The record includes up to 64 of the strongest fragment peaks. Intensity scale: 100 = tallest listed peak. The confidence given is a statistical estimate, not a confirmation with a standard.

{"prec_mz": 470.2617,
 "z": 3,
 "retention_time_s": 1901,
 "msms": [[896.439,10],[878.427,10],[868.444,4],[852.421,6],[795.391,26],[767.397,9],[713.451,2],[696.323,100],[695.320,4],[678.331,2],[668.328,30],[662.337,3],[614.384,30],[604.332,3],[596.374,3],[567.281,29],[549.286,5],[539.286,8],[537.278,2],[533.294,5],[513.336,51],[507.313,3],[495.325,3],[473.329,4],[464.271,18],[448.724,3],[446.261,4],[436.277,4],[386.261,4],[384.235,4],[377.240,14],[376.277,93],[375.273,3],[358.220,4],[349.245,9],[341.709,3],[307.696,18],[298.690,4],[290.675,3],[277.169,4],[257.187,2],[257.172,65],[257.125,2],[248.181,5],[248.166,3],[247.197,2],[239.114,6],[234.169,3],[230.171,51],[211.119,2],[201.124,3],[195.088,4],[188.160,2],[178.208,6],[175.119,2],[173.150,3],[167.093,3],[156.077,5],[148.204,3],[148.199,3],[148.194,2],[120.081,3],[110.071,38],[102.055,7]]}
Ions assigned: 376.277 y1, 513.336 y2, 257.172 y2^2, 614.384 y3, 307.696 y3^2, 713.451 y4, 377.240 b1, 464.271 b2, 567.281 b3, 696.323 b4, 795.391 b5, 896.439 b6, 495.325 y2-H2O, 596.374 y3-H2O, 298.690 y3-H2O^2, 446.261 b2-H2O, 878.427 b6-H2O, 349.245 a1, 436.277 a2, 539.286 a3, 668.328 a4, 767.397 a5, 868.444 a6, 201.124 int. VT, 211.119 int. TH-CO, 239.114 int. TH, 102.055 E immonium, 110.071 H immonium, 120.081 F immonium, 230.171 cleaved tag
Assignment: [TMT6plex]-FSCEVTHK[TMT6plex], secure, 99%
Modifications: a TMT 6/10/11-plex tag on the N-terminus and a TMT 6/10/11-plex tag on K8
Calculated mass: 1407.7586 Da
Mass error: +3.3 ppm
Bonds covered: 7 of 7
Stretches of unproven order: none

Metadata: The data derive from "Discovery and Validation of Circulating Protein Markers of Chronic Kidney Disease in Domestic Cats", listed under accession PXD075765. Organism: Felis catus. Proteins were cut into peptides with trypsin. Analysis was carried out on Orbitrap Fusion Lumos.